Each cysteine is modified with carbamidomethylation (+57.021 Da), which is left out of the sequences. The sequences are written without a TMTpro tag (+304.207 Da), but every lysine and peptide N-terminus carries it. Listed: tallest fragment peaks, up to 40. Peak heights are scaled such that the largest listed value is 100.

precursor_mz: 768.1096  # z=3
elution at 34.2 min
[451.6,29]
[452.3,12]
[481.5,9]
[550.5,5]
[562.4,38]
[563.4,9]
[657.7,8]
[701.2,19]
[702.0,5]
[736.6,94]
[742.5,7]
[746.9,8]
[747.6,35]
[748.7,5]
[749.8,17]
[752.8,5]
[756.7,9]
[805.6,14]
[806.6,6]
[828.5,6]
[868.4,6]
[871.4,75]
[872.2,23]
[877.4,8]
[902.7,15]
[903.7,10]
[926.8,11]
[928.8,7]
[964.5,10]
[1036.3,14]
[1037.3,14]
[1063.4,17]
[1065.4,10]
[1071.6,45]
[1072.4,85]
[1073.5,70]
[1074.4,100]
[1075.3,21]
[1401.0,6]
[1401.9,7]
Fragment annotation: 550.5 y2, 805.6 y5, 902.7 y6, 871.4 y15^2, 928.8 y16^2, 964.5 y17^2, 562.4 b3, 481.5 b7^2, 657.7 b11^2, 1401.0 b12, 701.2 b12^2, 877.4 b16^2, 926.8 b17^2, 749.8 y12^2 or b13^2, 563.4 b3 isotope, 806.6 y5 isotope, 903.7 y6 isotope
Possible peptides:
1. AADGGERPLAASPPGTVK (confident)
Precursor error: +5.7 ppm | Cleavages seen: 9 of 17 | Protein match: Protein Wiz (WIZ, O95785) | Position in protein: 1506-1523 | Species: Homo sapiens | Precursor neutral mass: 2301.307 Da

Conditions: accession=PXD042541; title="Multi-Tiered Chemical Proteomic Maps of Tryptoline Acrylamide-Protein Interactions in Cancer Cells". Organism: Homo sapiens. Protease: trypsin. Note that fragmentation was by CID. Fragment tolerance: 0.5 m/z.